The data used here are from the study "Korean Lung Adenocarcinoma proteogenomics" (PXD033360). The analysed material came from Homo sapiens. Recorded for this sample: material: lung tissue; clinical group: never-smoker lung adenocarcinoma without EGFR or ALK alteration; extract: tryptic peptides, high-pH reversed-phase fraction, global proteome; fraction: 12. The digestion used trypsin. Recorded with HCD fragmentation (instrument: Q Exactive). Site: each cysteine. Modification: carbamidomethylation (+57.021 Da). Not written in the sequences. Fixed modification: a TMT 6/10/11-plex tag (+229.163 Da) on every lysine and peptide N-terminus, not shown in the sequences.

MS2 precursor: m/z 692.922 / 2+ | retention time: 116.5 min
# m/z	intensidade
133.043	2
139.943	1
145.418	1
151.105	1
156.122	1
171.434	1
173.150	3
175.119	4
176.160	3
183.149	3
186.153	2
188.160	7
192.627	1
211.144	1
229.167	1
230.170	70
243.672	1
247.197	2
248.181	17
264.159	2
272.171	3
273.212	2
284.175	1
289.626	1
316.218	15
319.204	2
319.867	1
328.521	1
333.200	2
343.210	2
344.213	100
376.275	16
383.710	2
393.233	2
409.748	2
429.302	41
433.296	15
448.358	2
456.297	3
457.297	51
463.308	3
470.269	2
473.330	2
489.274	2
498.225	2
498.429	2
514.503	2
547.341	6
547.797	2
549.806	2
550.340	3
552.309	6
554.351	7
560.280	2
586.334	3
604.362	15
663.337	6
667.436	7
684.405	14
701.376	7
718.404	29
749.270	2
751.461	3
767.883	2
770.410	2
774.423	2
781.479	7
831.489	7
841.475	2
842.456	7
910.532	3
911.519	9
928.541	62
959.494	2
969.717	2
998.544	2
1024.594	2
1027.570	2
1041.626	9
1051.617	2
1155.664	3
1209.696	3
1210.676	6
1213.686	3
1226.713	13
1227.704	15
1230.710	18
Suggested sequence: NLPINGNGK
Assignment confidence: 0.99
Chemical formula: C55[13C]8H107N15[15N]2O17; Theoretical neutral mass: 1383.8240 Da; Bond coverage: 8 of 8; Source protein: Glutathione S-transferase P (GSTP1, P09211); Taxon: Homo sapiens; Measured neutral mass: 1383.829 Da; Residues whose order the peaks leave open: none
Identified fragments:
* 344.213 = b1
* 230.170 = tag ion
* 928.541 = y7
* 457.297 = b2
* 429.302 = a2
* 718.404 = y5
* 376.275 = y1
* 604.362 = y4
* 433.296 = y2
* 316.218 = a1
* 684.405 = p-NH3 2+
* 1041.626 = y8
* 911.519 = y7-NH3
* 554.351 = b3
* 781.479 = b5
* 667.436 = b4
* 701.376 = y5-NH3
* 831.489 = y6
* 547.341 = y3
* 183.149 = internal LP-CO
* 1024.594 = y8-NH3
* 211.144 = internal LP